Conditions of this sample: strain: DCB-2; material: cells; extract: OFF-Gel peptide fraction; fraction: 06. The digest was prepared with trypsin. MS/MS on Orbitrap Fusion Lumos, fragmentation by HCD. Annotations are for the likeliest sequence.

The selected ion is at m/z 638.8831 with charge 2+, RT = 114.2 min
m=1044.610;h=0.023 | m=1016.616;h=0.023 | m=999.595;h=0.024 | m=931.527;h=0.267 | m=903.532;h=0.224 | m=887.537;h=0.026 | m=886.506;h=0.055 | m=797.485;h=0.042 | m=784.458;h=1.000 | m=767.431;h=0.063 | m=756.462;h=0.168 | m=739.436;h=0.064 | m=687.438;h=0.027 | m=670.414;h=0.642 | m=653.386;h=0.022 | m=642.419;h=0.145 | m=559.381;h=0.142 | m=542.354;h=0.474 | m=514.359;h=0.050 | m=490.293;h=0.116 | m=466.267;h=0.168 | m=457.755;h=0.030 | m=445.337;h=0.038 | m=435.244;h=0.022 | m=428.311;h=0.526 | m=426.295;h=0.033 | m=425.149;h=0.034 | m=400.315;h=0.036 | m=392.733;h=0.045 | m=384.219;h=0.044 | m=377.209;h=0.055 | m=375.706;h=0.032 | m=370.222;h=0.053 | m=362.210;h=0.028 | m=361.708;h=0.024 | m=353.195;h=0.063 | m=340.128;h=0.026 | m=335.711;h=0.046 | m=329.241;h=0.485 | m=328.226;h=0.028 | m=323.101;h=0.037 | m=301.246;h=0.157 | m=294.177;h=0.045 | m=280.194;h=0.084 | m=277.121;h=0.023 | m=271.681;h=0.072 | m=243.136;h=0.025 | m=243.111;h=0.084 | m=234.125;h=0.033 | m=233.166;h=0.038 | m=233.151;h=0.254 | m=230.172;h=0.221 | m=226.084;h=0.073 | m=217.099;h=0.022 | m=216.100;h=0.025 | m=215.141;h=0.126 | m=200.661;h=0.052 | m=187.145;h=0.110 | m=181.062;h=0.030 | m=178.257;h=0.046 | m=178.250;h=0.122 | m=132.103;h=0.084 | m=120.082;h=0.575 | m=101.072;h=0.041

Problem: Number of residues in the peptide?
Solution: Its length is 9 residues.

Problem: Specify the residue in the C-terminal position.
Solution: Leucine or isoleucine, symbol L/I.

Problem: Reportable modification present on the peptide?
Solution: Yes, the following: a TMT 6/10/11-plex tag on the N-terminus.

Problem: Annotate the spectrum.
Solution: {"101.07": "Imm-Q", "120.08": "Imm-F", "132.10": "y1", "215.14": "y2-H2O", "230.17": "cleaved tag", "233.15": "y2", "243.11": "internal NQ", "301.25": "a1", "328.23": "y3-H2O", "329.24": "b1", "362.21": "internal FLT", "400.32": "a2", "428.31": "b2", "514.36": "a3", "542.35": "b3", "642.42": "a4", "653.39": "b4-NH3", "670.41": "b4", "756.46": "a5", "767.43": "b5-NH3", "784.46": "b5", "903.53": "a6", "931.53": "b6", "1016.62": "a7", "1044.61": "b7"}

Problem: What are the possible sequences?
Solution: [+229.1629]-VVNQNFLTL (prob. 99%)